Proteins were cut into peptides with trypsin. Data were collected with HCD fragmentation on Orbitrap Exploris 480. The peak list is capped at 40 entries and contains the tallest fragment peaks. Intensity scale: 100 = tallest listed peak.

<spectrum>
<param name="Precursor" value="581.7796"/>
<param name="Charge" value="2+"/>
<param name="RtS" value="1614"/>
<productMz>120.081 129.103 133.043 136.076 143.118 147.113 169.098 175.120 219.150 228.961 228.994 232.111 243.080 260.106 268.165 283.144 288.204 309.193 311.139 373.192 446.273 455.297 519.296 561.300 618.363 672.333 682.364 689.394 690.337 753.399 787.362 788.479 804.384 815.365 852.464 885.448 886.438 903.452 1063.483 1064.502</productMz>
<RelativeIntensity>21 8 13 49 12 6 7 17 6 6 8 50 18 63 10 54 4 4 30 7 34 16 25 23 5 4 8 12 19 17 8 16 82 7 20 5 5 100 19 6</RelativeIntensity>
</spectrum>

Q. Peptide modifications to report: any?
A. Yes. Present: carbamidomethylation on C2.

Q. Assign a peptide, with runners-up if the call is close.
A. VC[Carbamidomethyl]VNEDGTLR
Estimated confidence: near certain

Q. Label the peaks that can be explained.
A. 175.120 [y1 +R], 288.204 [y2 +L], 446.273 [y4 +GT], 561.300 [y5 +D], 690.337 [y6 +E], 804.384 [y7 +N], 903.452 [y8 +V], 1063.483 [y9 +C[Carbamidomethyl]], 260.106 [b2 +VC[Carbamidomethyl]], 672.333 [y6-H2O], 787.362 [y7-NH3], 885.448 [y8-H2O], 232.111 [a2], 133.043 [C(cam) immonium]
Probable second peptide in the scan: YFVAYPM[Oxidation]KK (2+, m/z 581.80): 147.113 [y1], 311.139 [b2], 519.296 [y4], 682.364 [y5], 753.399 [y6], 852.464 [y7]